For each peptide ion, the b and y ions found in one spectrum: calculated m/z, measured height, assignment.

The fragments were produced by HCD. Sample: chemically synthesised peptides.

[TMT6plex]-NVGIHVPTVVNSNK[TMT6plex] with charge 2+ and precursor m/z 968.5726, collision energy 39
344.213/0.290 (b(1))
376.276/0.200 (y(1))
443.282/0.200 (b(2))
490.319/0.110 (y(2))
500.303/0.570 (b(3))
577.351/0.150 (y(3))
613.387/0.610 (b(4))
691.394/0.240 (y(4))
750.446/1.000 (b(5))
790.462/0.160 (y(5))
849.514/0.320 (b(6))
889.530/0.070 (y(6))
990.578/0.060 (y(7))
1047.615/0.020 (b(8))
1087.631/0.780 (y(8))
1186.699/0.100 (y(9))
1323.758/0.080 (y(10))

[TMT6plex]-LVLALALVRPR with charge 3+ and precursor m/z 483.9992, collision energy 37
175.119/0.390 (y(1))
272.172/0.190 (y(2))
320.716/0.130 (y(5)^2)
343.254/0.230 (b(1))
412.777/0.140 (y(7)^2)
428.273/0.110 (y(3))
442.323/0.350 (b(2))
527.341/0.200 (y(4))
554.372/0.280 (y(10)^2)
555.407/0.570 (b(3))
626.444/1.000 (b(4))
640.425/0.130 (y(5))
711.462/0.300 (y(6))
739.528/0.290 (b(5))
810.565/0.260 (b(6))
895.584/0.110 (y(8))
1008.668/0.100 (y(9))

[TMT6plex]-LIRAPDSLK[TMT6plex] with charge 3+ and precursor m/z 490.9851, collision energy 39
306.723/0.280 (b(3)^2)
342.242/0.040 (b(4)^2)
343.254/0.220 (b(1))
376.276/0.480 (y(1))
390.768/0.020 (b(5)^2)
394.739/0.060 (y(5)^2)
430.258/0.020 (y(6)^2)
448.282/1.000 (b(6)^2)
456.338/0.140 (b(2))
489.360/0.180 (y(2))
491.798/0.070 (b(7)^2)
508.309/0.030 (y(7)^2)
548.340/0.030 (b(8)^2)
564.851/0.080 (y(8)^2)
576.392/0.680 (y(3))
612.439/0.020 (b(3))
691.419/0.130 (y(4))
788.472/0.150 (y(5))
859.509/0.050 (y(6))
895.556/0.020 (b(6))

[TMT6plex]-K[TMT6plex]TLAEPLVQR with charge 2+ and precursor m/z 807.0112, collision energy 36
175.119/0.730 (y(1))
303.178/0.110 (y(2))
402.246/0.060 (y(3))
501.323/0.270 (b(5)^2)
549.850/0.290 (b(6)^2)
587.428/0.330 (b(1))
606.392/0.550 (b(7)^2)
612.383/1.000 (y(5))
655.926/0.240 (b(8)^2)
688.476/0.110 (b(2))
719.955/0.100 (b(9)^2)
801.560/0.160 (b(3))
812.462/0.140 (y(7))
872.597/0.230 (b(4))
925.547/0.120 (y(8))
1001.640/0.780 (b(5))
1026.594/0.360 (y(9))
1211.776/0.190 (b(7))
1310.845/0.180 (b(8))
1438.903/0.200 (b(9))

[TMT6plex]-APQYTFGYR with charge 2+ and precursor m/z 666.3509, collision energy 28
175.119/0.250 (y(1))
301.207/1.000 (b(1))
322.164/0.020 (y(5)^2)
338.182/0.020 (y(2))
395.204/0.030 (y(3))
516.251/0.130 (y(8)^2)
526.319/0.060 (b(3))
542.272/0.040 (y(4))
643.320/0.050 (y(5))
689.382/0.120 (b(4))
790.430/0.140 (b(5))
806.383/0.070 (y(6))
934.442/0.030 (y(7))
937.498/0.070 (b(6))
994.520/0.130 (b(7))
1031.495/0.840 (y(8))
1157.583/0.110 (b(8))

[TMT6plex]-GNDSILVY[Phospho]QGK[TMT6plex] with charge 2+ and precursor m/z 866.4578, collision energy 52
287.192/0.150 (b(1))
376.276/0.090 (y(1))
401.235/0.140 (b(2))
433.297/0.100 (y(2))
516.262/1.000 (b(3))
561.356/0.030 (y(3))
603.294/0.490 (b(4))
716.378/0.140 (b(5))
829.462/0.070 (b(6))

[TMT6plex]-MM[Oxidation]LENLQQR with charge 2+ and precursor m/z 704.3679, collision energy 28
175.119/0.978 (y(1))
303.178/0.144 (y(2))
361.211/1.000 (b(1))
431.236/0.167 (y(3))
508.246/0.311 (b(2))
544.320/0.144 (y(4))
621.330/0.233 (b(3))
658.363/0.778 (y(5))
750.373/0.355 (b(4))
787.406/0.222 (y(6))
864.416/0.344 (b(5))
900.490/0.244 (y(7))
977.500/0.256 (b(6))
1047.525/0.189 (y(8))
1105.558/0.189 (b(7))
1233.617/0.122 (b(8))

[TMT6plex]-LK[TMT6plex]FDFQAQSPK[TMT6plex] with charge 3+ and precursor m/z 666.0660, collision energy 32
237.168/0.067 (y(2)^2)
343.254/0.033 (b(1))
350.760/0.033 (b(2)^2)
376.276/0.133 (y(1))
424.294/0.033 (b(3)^2)
473.328/0.567 (y(2))
481.807/1.000 (b(4)^2)
555.342/0.167 (b(5)^2)
560.361/0.300 (y(3))
619.371/0.567 (b(6)^2)
654.889/0.300 (b(7)^2)
688.419/0.167 (y(4))
718.919/0.333 (b(8)^2)
759.456/0.233 (y(5))
762.435/0.200 (b(9)^2)
827.472/0.067 (y(10)^2)
887.515/0.033 (y(6))
962.608/0.067 (b(4))
1034.583/0.200 (y(7))
1109.676/0.033 (b(5))
1237.734/0.033 (b(6))
1308.772/0.067 (b(7))

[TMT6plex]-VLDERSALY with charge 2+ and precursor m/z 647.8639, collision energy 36
182.081/0.080 (y(1))
295.165/0.070 (y(2))
329.239/0.180 (b(1))
421.750/0.130 (b(5)^2)
442.323/0.100 (b(2))
465.266/0.060 (b(6)^2)
500.785/0.100 (b(7)^2)
557.350/0.890 (b(3))
609.336/0.120 (y(5))
686.392/0.120 (b(4))
738.378/1.000 (y(6))
853.405/0.080 (y(7))
966.489/0.250 (y(8))

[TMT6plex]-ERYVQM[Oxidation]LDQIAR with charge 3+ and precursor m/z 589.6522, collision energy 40
175.119/1.000 (y(1))
246.156/0.165 (y(2))
258.161/0.342 (b(2)^2)
339.692/0.089 (b(3)^2)
359.240/0.089 (y(3))
389.226/0.063 (b(4)^2)
453.256/0.316 (b(5)^2)
487.299/0.835 (y(4))
515.314/0.051 (b(2))
526.773/0.089 (b(6)^2)
545.290/0.240 (y(9)^2)
583.315/0.051 (b(7)^2)
602.326/0.405 (y(5))
640.829/0.177 (b(8)^2)
678.377/0.025 (b(3))
704.858/0.076 (b(9)^2)
715.410/0.354 (y(6))
777.446/0.063 (b(4))
905.504/0.076 (b(5))

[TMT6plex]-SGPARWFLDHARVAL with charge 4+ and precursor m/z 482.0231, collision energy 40
132.102/0.130 (y(1))
203.139/0.050 (y(2))
317.202/0.080 (b(1))
333.706/0.150 (y(6)^2)
349.711/0.390 (b(5)^2)
374.224/0.410 (b(2))
442.751/0.180 (b(6)^2)
458.309/0.160 (y(4))
466.249/0.060 (b(10)^3)
489.928/0.020 (b(11)^3)
516.285/0.420 (b(7)^2)
529.346/0.660 (y(5))
536.963/0.070 (y(14)^3)
541.962/0.240 (b(12)^3)
572.827/0.110 (b(8)^2)
574.984/0.060 (b(13)^3)
630.340/1.000 (b(9)^2)
666.405/0.250 (y(6))
698.870/0.020 (b(10)^2)
734.388/0.060 (b(11)^2)
781.432/0.130 (y(7))
894.516/0.030 (y(8))

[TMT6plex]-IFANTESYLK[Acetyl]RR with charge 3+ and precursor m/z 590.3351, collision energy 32
175.119/0.360 (y(1))
251.166/0.030 (y(3)^2)
307.708/0.040 (y(4)^2)
331.220/0.020 (y(2))
343.254/0.210 (b(1))
389.240/0.080 (y(5)^2)
432.756/1.000 (y(6)^2)
490.323/0.200 (b(2))
497.277/0.050 (y(7)^2)
501.326/0.030 (y(3))
547.801/0.070 (y(8)^2)
561.360/0.290 (b(3))
604.823/0.040 (y(9)^2)
614.410/0.030 (y(4))
640.341/0.080 (y(10)^2)
675.403/0.350 (b(4))
713.875/0.430 (y(11)^2)
776.450/0.180 (b(5))
797.943/0.320 (b(11)^2)
864.505/0.030 (y(6))
905.493/0.190 (b(6))
992.525/0.060 (b(7))
993.548/0.040 (y(7))
1155.588/0.030 (b(8))
1268.672/0.020 (b(9))

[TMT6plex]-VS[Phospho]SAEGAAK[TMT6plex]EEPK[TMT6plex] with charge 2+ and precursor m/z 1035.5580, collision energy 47
329.239/0.350 (b(1))
376.276/0.270 (y(1))
473.328/1.000 (y(2))
602.371/0.080 (y(3))
644.387/0.020 (y(8)^2)
731.414/0.080 (y(4))
1088.672/0.020 (y(5))
1159.709/0.020 (y(6))